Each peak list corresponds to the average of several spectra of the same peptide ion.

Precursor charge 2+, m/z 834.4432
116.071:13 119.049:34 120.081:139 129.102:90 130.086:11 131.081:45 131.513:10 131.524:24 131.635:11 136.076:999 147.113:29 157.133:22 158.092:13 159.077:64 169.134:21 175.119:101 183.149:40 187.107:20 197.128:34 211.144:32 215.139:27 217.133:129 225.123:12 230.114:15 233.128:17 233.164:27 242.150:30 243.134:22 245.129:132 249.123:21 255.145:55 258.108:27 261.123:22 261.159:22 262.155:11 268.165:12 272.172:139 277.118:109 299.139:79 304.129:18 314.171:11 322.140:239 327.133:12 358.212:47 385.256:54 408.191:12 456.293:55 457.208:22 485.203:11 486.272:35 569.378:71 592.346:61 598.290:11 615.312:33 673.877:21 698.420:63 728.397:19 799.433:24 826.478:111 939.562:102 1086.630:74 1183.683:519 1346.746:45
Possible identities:
1. SAYYPFLQELALPR - very high, 99%
Modifications: none
Formula: C80H118N18O21
Calculated monoisotopic mass: 1666.8719 Da
Intensity explained: 88%
Organism: Escherichia coli
Matched peaks: Y immonium at 136.08; y10 at 1183.68; b3 at 322.14; F immonium at 120.08; y2 at 272.17; internal-PF at 245.13; internal-PF-CO at 217.13; y7 at 826.48; y8 at 939.56; y1 at 175.12; internal-YY-CO at 299.14; y9 at 1086.63; y5 at 569.38; b2 at 159.08; y6 at 698.42; y10++ at 592.35; y4 at 456.29; y2-NH3 at 255.15; y3 at 385.26; internal-PFL at 358.21; a2 at 131.08; y11 at 1346.75; internal-LP-CO at 183.15; internal-PFLQ at 486.27; internal-PFLQE at 615.31; internal-LP at 211.14; internal-LQ at 242.15; internal-EL-CO at 215.14; internal-QE at 258.11; internal-FL-CO at 233.16; internal-EL at 243.13; a4 at 457.21; internal-YP at 261.12; internal-FL at 261.16; y11++ at 673.88; internal-PFLQEL at 728.40; b3-H2O at 304.13; internal-YP-CO at 233.13; internal-QE-CO at 230.11; y1-NH3 at 158.09; internal-YPF at 408.19; internal-EL-H2O at 225.12; internal-YY at 327.13; internal-ELA at 314.17; b4 at 485.20

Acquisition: The sample comes from Escherichia coli. These are HCD spectra.